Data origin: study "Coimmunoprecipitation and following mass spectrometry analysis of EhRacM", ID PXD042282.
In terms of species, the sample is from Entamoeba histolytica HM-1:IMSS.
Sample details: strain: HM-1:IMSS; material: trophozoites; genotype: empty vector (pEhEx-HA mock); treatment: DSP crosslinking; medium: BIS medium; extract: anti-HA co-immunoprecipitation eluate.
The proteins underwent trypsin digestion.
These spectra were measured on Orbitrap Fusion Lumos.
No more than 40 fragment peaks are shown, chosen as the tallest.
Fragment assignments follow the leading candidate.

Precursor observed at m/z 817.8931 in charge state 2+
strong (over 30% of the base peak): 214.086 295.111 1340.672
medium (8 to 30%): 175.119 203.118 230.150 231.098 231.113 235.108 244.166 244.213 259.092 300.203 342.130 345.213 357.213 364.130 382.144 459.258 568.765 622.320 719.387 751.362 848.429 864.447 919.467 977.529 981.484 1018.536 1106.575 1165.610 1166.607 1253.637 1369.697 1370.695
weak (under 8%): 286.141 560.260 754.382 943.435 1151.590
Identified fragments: y2 +PK (244.166), y3 +T (345.213), y4 +N (459.258), y5 +Y (622.320), y6 +E (751.362), y7 +L (864.447), y8 +L (977.529), y9 +E (1106.575), y10 +F (1253.637), y11 +S (1340.672), b2 +FM[+15.9949] (295.111), b3 +S (382.144), b2-CH4SO (231.113), b3-H2O (364.130)
Matches:
1. FM[+15.9949]SFELLEYNTPK [very high]
Formula: C76H111N15O23S
Error: +1.1 ppm
Share of listed intensity explained: 41%
Cleavages seen: 10 of 12
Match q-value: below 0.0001
Protein's organism: Entamoeba histolytica
Observed mass: 1633.772 Da
Residues whose order the peaks leave open: F1-M2, P12-K13
Another precursor seems to contribute: EETKPEDIHGFFVAEGILTC[+57.0215]R, 3+, precursor 816.73. Ions: y1 (175.119), b2 (259.092), y6 (719.387), y7 (848.429), y8 (919.467), y9 (1018.536), y10 (1165.610), y12 (1369.697)